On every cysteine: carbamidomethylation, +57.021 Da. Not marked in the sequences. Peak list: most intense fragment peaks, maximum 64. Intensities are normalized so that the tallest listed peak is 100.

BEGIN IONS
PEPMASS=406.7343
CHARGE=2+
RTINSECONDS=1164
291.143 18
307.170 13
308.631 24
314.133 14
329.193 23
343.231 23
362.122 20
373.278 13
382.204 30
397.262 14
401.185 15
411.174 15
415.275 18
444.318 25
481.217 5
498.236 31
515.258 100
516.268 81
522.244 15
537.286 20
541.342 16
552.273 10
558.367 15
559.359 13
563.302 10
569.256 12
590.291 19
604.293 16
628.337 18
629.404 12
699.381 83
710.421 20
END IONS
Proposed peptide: IALPQDR
ID confidence: 0.95
Modified residues: none | Formula: C35H61N11O11 | Calculated mass: 811.4552 Da | Precursor mass error: -1.4 ppm | Intensity explained: 32% | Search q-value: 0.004 | Species: Brucella abortus | Precursor neutral mass: 811.454 Da
Fragment assignments:
y4 515.258
y6 699.381
y4-NH3 498.236
y5 628.337
y3-NH3 401.185

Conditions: Sample source (organism): Brucella abortus. Cells lysed with DDM buffer and sonicated; avidin blocking; MpcA-StrepTag affinity purification on MagStrep XT beads; FASP tryptic digestion; LC-MS/MS on a timsTOF Pro. Sample details: material: cell lysate; extract: Strep-tag affinity pull-down of MpcA (MagStrep XT beads). Proteins were digested with trypsin. The data come from timsTOF Pro.